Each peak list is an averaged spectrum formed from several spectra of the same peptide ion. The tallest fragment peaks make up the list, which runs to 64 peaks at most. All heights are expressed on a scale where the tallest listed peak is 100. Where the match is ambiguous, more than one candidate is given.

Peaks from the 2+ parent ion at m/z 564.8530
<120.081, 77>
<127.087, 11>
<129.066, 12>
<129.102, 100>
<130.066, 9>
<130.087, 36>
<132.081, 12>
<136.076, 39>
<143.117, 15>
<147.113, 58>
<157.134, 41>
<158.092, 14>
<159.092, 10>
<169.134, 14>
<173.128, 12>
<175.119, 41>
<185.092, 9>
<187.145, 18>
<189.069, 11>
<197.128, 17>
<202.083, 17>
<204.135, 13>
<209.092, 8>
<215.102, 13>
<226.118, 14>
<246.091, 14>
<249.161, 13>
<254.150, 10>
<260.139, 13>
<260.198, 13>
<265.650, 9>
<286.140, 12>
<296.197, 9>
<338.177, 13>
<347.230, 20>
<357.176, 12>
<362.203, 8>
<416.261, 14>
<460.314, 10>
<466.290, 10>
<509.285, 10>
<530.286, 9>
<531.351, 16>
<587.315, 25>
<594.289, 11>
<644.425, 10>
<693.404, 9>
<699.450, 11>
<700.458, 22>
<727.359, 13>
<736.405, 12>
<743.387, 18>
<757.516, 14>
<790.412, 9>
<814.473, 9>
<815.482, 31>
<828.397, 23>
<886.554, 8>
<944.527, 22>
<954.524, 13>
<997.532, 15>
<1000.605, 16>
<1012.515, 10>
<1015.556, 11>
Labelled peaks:
* 129.102 = y1-H2O+
* 147.113 = y1+
* 130.087 = y1-NH3+
* 347.230 = y3+
* 1000.605 = y9+
* 531.351 = y5+
* 226.118 = b2-NH3+
* 757.516 = y7+
* 260.198 = y2+
* 460.314 = y4+
* 886.554 = y8+
Plausible peptides:
1. KNELLALSLK (confidence 99%)
Modified residues: none; Elemental formula: C51H93N13O15; Monoisotopic mass: 1127.6914 Da; Explained intensity: 27%

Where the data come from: Material from Escherichia coli was analysed. Fragmentation was done with HCD.